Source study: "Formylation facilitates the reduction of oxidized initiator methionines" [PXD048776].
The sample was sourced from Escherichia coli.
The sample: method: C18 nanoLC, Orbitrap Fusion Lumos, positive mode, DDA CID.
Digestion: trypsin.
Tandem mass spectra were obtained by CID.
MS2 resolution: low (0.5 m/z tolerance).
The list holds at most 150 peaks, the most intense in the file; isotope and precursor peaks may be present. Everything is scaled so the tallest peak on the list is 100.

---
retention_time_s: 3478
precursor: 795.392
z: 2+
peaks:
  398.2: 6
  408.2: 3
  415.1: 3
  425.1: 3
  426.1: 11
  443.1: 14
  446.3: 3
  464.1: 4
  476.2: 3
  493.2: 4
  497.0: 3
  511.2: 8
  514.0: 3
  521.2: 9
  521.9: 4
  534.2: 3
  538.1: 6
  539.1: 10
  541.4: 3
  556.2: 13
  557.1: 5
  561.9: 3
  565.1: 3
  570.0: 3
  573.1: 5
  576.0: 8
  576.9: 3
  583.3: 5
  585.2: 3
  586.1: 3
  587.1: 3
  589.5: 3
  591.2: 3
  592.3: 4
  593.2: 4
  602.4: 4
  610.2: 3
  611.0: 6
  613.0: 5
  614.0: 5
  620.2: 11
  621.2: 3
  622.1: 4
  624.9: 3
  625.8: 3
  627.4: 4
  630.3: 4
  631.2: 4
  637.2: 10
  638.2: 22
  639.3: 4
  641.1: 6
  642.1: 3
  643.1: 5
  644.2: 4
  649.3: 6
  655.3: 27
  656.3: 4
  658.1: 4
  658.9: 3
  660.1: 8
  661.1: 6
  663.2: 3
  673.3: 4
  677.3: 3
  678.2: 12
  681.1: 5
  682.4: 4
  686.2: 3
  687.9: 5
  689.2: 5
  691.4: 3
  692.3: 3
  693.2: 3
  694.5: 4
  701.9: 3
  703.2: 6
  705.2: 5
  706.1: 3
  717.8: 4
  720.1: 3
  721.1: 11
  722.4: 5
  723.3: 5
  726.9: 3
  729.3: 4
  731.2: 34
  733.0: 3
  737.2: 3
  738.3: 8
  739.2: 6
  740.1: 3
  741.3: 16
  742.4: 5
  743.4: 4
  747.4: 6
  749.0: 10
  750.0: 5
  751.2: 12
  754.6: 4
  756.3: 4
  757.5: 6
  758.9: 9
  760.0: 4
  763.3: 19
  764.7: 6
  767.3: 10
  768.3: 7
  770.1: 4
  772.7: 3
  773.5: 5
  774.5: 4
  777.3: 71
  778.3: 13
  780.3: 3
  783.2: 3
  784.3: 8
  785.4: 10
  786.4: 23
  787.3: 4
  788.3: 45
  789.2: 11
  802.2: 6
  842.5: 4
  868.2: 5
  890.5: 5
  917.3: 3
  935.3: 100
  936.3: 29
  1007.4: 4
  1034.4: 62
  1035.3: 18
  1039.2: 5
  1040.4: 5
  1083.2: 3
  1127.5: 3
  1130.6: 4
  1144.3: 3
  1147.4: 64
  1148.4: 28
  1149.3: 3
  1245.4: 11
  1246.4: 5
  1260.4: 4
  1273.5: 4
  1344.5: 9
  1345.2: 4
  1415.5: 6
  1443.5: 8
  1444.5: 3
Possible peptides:
1. GSANILVM[Oxidation]PNMEAAR (confidence 95%)
Molecular formula: C65H112N20O22S2
Matched intensity: 45%
Bond coverage: 8 of 14
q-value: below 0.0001
Organism: Escherichia coli
Observed mass: 1588.769 Da
Residues whose order the peaks leave open: S2-I5, P9-E12
Peaks accounted for:
- a5, 415.1
- b5-H2O, 425.1
- b5-NH3, 426.1
- b5, 443.1
- b6-NH3, 539.1
- b6, 556.2
- b6 13C, 557.1
- b7-H2O, 637.2
- b7-NH3, 638.2
- b7-NH3 13C, 639.3
- b7, 655.3
- b7 13C, 656.3
- y14 2+, 767.3
- b8-H2O, 784.3
- b8-NH3, 785.4
- p-H2O 2+, 786.4
- y7, 788.3
- y7 13C, 789.2
- b8, 802.2
- y8-H2O, 917.3
- y8, 935.3
- y8 13C, 936.3
- y9, 1034.4
- y9 13C, 1035.3
- y10, 1147.4
- y10 13C, 1148.4
- b12, 1273.5
- b13, 1344.5
- b14, 1415.5